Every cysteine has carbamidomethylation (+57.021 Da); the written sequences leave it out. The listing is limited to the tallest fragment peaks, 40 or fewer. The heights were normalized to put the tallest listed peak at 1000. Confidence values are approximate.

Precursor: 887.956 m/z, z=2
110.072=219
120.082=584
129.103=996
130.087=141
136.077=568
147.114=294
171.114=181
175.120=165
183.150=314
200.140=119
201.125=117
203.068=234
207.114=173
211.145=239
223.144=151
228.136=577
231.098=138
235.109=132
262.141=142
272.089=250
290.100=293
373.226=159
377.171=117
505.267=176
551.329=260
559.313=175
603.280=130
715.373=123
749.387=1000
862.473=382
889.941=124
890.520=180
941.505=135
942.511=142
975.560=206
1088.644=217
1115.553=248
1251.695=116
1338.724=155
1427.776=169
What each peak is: y1 147.114 | y2 262.141 | y3 377.171 | y4 505.267 | y6 749.387 | y7 862.473 | y8 975.560 | y9 1088.644 | y10 1251.695 | y11 1338.724 | b2 203.068 | b3 290.100 | y1-H2O 129.103 | y1-NH3 130.087 | b3-H2O 272.089 | internal-LP-CO 183.150 | internal-SF-CO 207.114 | internal-LP 211.145 | internal-SF 235.109 | internal-PFK 373.226 | internal-PFKDD 603.280 | imm F 120.082 | imm Y 136.077
Top candidate: SDSFSYLILPFKDDK [99%]
Calculated monoisotopic mass: 1773.8825 Da | Share of listed intensity explained: 69% | Backbone bonds with an ion: 12 of 14 | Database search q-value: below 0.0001 | Species: Candida albicans | Neutral mass: 1773.897 Da | Stretches of unproven order: S1-D2, P10-F11

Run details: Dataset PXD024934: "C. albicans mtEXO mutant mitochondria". The biological material was derived from Candida albicans. The study examines how loss of the main mitochondrial RNA-degrading complex (mtEXO) changes the mitochondrial proteome of Candida albicans. Proteins from mitochondria isolated from mutant and control strains were compared by LC-MS/MS. Sample details: material: isolated mitochondria; extract: FASP trypsin digest. Digestion: trypsin. Precursors were fragmented using HCD; instrument: LTQ Orbitrap Elite.